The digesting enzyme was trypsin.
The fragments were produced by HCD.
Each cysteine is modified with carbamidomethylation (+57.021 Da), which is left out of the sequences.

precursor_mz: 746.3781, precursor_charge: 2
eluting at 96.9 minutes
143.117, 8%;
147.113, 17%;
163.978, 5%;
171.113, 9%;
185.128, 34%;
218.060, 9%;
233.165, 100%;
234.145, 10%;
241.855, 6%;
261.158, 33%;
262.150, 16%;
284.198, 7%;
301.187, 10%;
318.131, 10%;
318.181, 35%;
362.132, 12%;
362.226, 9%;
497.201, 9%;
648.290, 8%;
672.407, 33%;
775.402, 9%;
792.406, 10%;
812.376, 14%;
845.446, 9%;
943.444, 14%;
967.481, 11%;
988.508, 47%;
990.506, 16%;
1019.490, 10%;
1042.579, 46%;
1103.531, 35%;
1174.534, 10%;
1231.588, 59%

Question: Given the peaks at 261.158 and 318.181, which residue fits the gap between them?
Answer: Gap: 57.023 | Match: glycine (G) | Residue mass: 57.021

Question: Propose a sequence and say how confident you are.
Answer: FLGADGSGDLNNAIK
Probability: 99%
Alternatives: none found

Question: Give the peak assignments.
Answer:
233.17 → a2
1231.59 → y13
988.51 → y10
1103.53 → y11
318.18 → b3
185.13 → internal AI
261.16 → b2
672.41 → y6
147.11 → y1
171.11 → internal LG
143.12 → internal LG-28
648.29 → b7

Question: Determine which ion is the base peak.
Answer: What appears at m/z 233.165 is a2, namely the first 2 residues (FL), charge 1+, minus CO.